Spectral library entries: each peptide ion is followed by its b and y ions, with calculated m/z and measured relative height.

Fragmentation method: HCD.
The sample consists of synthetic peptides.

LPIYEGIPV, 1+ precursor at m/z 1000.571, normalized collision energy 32
211.144 999 b2+
215.139 60 y2+
324.228 480 b3+
328.223 300 y3+
385.245 230 y4+
487.292 350 b4+
514.287 50 y5+
616.334 320 b5+
673.356 260 b6+
677.350 120 y6+
887.487 130 y8+

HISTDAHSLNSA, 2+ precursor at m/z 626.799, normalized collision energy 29
177.087 130 y2+
251.150 60 b2+
291.130 200 y3+
338.182 999 b3+
381.680 190 b7++
425.196 659 b8++
439.230 110 b4+
481.738 190 b9++
491.246 60 y5+
538.760 839 b10++
554.257 250 b5+
582.276 460 b11++
625.294 450 b6+
628.305 170 y6+
699.342 250 y7+
762.353 200 b7+
814.369 110 y8+
849.385 170 b8+
915.417 879 y9+
962.469 200 b9+
1076.512 70 b10+

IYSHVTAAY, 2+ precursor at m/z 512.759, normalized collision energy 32
182.081 999 y1+
253.118 190 y2+
277.155 30 b2+
351.184 30 b6++
364.187 30 b3+
386.703 20 b7++
501.246 120 b4+
600.314 150 b5+
701.362 100 b6+
748.362 40 y7+
772.399 210 b7+
843.436 150 b8+
911.426 40 y8+

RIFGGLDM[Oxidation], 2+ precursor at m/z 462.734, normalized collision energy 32
166.053 669 y1+
270.192 80 b2+
281.080 430 y2+
394.164 20 y3+
417.261 110 b3+
474.282 90 b4+
531.304 490 b5+
644.388 519 b6+
759.415 999 b7+

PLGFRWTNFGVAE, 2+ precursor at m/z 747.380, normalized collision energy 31
211.144 519 b2+
268.166 619 b3+
415.234 370 b4+
540.267 30 y9++
698.854 30 y12++
1079.527 819 y9+
1119.573 10 b9+
1226.595 210 y10+
1283.617 999 y11+
1396.701 190 y12+

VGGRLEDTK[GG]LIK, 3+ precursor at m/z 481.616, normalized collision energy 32
147.113 100 y1+
157.097 20 b2+
260.197 90 y2+
373.281 30 y3+
612.346 10 b6+
643.875 210 y10++
672.386 999 y11++
716.466 40 y5+
727.373 40 b7+
828.421 20 b8+
831.493 20 y6+

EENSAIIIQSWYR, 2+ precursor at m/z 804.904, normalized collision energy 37
175.119 190 y1+
259.092 150 b2+
338.182 90 y2+
373.135 60 b3+
460.167 40 b4+
524.262 80 y3+
531.205 70 b5+
611.294 230 y4+
644.289 30 b6+
739.352 360 y5+
852.436 649 y6+
965.520 999 y7+
1078.604 609 y8+
1149.641 220 y9+
1236.674 140 y10+
1350.716 80 y11+

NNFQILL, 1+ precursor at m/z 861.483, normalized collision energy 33
132.102 10 y1+
229.093 999 b2+
245.186 40 y2+
376.162 949 b3+
504.220 589 b4+
617.304 310 b5+
730.388 30 b6+

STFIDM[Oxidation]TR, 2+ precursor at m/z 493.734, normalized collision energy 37
175.119 191 y1+
189.087 326 b2+
276.167 112 y2+
326.160 22 y5++
336.155 22 b3+
399.694 11 y6++
423.202 258 y3+
538.229 999 y4+
651.313 685 y5+
798.381 314 y6+

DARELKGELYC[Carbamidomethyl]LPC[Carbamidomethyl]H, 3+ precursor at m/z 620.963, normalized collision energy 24
156.077 999 y1+
187.071 50 b2+
316.107 70 y2+
413.160 629 y3+
450.233 200 b8++
472.215 70 b4+
506.775 300 b9++
526.244 170 y4+
585.299 350 b5+
588.306 260 b10++
668.322 150 b11++
686.275 310 y5+
713.394 150 b6+
724.864 240 b12++
773.390 70 b13++
849.338 340 y6+
853.405 440 b14++
899.458 70 b8+
962.422 90 y7+
1012.542 70 b9+

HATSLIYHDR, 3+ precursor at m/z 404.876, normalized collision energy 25
175.119 140 y1+
209.103 160 b2+
214.106 170 y3++
290.146 120 y2+
295.638 320 y4++
310.151 40 b3+
312.179 10 b6++
352.180 110 y5++
397.183 180 b4+
408.722 30 y6++
427.205 579 y3+
452.238 50 y7++
462.240 10 b8++
502.762 100 y8++
510.267 629 b5+
519.754 20 b9++
538.280 120 y9++
590.268 999 y4+
623.351 280 b6+
703.352 180 y5+
786.414 40 b7+
816.436 30 y6+
903.468 30 y7+

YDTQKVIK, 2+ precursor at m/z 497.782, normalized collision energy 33
147.113 999 y1+
260.197 262 y2+
279.098 424 b2+
358.737 272 y6++
359.265 101 y3+
368.187 111 b6++
380.145 50 b3+
416.250 172 y7++
487.360 272 y4+
508.204 91 b4+
615.419 192 y5+
636.299 101 b5+
716.466 787 y6+
735.367 404 b6+
831.493 807 y7+
848.451 161 b7+

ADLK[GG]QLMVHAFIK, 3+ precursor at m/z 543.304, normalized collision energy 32
147.113 589 y1+
187.071 310 b2+
260.197 230 y2+
300.155 150 b3+
308.184 330 y5++
357.719 170 y6++
407.265 240 y3+
423.239 190 y7++
478.302 579 y4+
479.781 150 y8++
542.293 110 b4+
543.810 280 y9++
611.324 100 b10++
615.361 999 y5+
664.879 879 y10++
670.352 260 b5+
684.858 70 b11++
714.430 769 y6+
721.421 480 y11++
778.935 200 y12++
783.436 210 b6+
845.470 689 y7+
914.476 130 b7+
958.554 460 y8+
1013.545 50 b8+
1086.613 370 y9+

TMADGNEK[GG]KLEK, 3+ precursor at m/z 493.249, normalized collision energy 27
147.113 30 y1+
233.095 90 b2+
276.155 10 y2+
389.239 10 y3+
517.334 10 y4+
530.293 140 y8++
587.807 140 y9++
623.325 999 y10++
688.846 150 y11++
759.472 20 y5+